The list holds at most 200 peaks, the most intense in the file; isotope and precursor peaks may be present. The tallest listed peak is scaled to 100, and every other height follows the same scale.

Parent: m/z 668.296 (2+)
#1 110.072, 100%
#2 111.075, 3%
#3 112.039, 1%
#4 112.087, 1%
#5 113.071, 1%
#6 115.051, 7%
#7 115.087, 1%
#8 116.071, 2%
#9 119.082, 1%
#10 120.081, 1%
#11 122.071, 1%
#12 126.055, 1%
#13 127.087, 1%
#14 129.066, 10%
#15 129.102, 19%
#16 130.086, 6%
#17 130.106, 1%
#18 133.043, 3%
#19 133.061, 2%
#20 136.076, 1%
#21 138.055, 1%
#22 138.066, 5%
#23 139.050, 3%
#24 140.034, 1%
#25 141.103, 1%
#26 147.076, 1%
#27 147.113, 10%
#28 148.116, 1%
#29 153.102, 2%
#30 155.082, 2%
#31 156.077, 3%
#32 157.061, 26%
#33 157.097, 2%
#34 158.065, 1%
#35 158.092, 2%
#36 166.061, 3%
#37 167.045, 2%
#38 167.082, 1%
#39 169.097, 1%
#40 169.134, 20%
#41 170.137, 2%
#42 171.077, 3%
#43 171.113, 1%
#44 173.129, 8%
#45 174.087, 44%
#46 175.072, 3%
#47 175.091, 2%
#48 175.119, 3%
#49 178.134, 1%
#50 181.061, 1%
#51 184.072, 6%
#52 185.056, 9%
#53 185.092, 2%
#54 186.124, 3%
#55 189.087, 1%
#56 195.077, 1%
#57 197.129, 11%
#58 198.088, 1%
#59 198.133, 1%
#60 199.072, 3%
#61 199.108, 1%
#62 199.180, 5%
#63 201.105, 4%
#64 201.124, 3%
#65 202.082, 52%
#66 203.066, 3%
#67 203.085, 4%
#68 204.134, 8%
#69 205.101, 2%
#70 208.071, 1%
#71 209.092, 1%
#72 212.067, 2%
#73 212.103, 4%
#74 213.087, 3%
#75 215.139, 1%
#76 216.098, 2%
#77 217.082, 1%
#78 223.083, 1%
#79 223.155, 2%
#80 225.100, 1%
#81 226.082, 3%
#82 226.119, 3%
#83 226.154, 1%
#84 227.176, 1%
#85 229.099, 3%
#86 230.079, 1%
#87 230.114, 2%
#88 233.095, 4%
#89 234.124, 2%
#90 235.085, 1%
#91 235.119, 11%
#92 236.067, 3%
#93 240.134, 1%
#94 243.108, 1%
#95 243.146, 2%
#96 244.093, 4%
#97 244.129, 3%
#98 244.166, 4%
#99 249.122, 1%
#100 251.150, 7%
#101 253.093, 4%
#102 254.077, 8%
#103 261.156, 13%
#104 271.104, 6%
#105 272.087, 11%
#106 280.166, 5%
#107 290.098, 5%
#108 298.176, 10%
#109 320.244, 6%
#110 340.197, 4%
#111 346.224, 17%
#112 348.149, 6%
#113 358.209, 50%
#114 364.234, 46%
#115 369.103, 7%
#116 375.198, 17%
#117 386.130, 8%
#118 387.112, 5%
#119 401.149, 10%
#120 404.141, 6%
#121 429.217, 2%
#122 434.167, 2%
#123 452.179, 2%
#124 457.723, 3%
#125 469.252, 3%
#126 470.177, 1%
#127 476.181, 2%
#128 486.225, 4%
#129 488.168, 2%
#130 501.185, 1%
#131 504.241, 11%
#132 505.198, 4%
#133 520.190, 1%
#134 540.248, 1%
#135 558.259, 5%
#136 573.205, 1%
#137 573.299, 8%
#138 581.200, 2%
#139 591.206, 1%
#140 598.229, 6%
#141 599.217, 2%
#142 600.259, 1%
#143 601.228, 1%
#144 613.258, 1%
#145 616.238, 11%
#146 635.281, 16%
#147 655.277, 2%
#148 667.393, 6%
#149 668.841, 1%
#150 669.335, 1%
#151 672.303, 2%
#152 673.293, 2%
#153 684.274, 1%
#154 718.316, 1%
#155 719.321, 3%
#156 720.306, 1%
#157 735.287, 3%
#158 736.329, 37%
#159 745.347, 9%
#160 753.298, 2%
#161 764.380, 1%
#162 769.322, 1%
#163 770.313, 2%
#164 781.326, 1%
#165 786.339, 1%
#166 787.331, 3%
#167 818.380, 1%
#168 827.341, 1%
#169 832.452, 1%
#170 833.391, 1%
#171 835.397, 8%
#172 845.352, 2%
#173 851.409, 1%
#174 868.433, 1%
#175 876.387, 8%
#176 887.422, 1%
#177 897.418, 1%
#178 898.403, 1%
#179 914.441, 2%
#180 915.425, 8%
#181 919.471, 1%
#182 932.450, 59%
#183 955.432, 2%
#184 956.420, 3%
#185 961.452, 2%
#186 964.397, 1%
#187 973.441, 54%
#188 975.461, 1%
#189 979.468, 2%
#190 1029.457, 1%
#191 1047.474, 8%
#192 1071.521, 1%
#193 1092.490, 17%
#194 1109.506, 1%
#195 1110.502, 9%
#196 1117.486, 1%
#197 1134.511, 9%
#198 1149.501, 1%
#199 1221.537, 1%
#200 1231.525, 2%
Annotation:
147.113 y(1) +K
261.156 y(2) +N
375.198 y(3) +N
504.241 y(4) +E
635.281 y(5) +M
736.329 y(6) +T
835.397 y(7) +V
932.450 y(8) +P
1047.474 y(9) +D
1134.511 y(10) +S
1221.537 y(11) +S
202.082 b(2) +NS
404.141 b(4) +SD
600.259 b(6) +PV
129.102 y(1)-H2O
130.086 y(1)-NH3
243.146 y(2)-H2O
244.129 y(2)-NH3
486.225 y(4)-H2O
718.316 y(6)-H2O
914.441 y(8)-H2O
915.425 y(8)-NH3
457.723 y(8)-H2O^2
1029.457 y(9)-H2O
1117.486 y(10)-NH3
184.072 b(2)-H2O
185.056 b(2)-NH3
271.104 b(3)-H2O
272.087 b(3)-NH3
386.130 b(4)-H2O
387.112 b(4)-NH3
174.087 a(2)
280.166 PVT-H2O internal
290.098 SSD internal
298.176 PVT internal
429.217 PVTM internal
476.181 TMEN internal
558.259 PVTME internal
672.303 PVTMEN internal
130.106 y(1)-H2O isotope
148.116 y(1) isotope
175.091 a(2) isotope
203.085 b(2) isotope
Leading candidate: NSSDPVTMENNK (very strong)
PTMs: none
Monoisotopic mass: 1334.5772 Da
Intensity explained: 37%
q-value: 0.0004
Source protein: Exportin-1 (LOC118265323, A0A0S2MU13)
Protein positions: 108-119
Taxon: Spodoptera frugiperda
Observed mass: 1334.577 Da
Order not fixed by the main ion series: none

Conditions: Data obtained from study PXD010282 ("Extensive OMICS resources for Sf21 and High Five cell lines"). Species listed for the study: Spodoptera frugiperda and Trichoplusia ni. The sample: strain: Sf21; material: cells; extract: tryptic peptides, high pH reversed-phase prefractionated; method: MaxQuant Andromeda peak list, HCD FTMS. The protease used was trypsin. Processing: isotope clusters collapsed and converted to charge 1; other peaks left as measured.